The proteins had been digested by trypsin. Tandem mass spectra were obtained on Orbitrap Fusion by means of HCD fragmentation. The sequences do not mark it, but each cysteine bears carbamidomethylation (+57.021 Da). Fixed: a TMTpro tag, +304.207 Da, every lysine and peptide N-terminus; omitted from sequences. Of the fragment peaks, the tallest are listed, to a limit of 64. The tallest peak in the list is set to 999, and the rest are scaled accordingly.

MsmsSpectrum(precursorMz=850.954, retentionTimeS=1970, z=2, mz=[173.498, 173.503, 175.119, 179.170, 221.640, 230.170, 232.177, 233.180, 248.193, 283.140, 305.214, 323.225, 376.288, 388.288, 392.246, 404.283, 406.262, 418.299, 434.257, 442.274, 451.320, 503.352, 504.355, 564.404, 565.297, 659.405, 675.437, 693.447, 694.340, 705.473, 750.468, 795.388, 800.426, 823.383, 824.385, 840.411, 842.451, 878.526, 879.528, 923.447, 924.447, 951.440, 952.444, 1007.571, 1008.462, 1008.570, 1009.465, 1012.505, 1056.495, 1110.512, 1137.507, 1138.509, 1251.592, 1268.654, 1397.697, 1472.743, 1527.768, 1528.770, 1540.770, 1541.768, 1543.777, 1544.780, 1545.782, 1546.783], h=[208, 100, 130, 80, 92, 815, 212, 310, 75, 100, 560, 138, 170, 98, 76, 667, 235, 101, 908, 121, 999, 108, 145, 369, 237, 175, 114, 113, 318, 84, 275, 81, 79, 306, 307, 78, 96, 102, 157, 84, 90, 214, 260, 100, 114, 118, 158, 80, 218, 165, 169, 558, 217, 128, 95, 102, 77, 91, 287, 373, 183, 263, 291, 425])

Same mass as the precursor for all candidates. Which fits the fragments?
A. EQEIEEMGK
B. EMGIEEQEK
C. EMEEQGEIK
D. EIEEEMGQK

Option C: EMEEQGEIK. Matches among the b and y ions: 2 for A, 3 for B, 13 for C and 2 for D.

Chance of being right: 99%
Explained peaks:
| m/z | ion |
|---|---|
| 305.21 | whole tag |
| 406.26 | a1 |
| 434.26 | b1 |
| 451.32 | y1 |
| 564.40 | y2 |
| 565.30 | b2 |
| 675.44 | y3-H2O |
| 693.45 | y3 |
| 694.34 | b3 |
| 750.47 | y4 |
| 795.39 | a4 |
| 823.38 | b4 |
| 824.39 | b4 M+1 |
| 878.53 | y5 |
| 923.45 | a5 |
| 924.45 | a5 M+1 |
| 951.44 | b5 |
| 1007.57 | y6 |
| 1008.46 | b6 |
| 1008.57 | y6 M+1 |
| 1137.51 | b7 |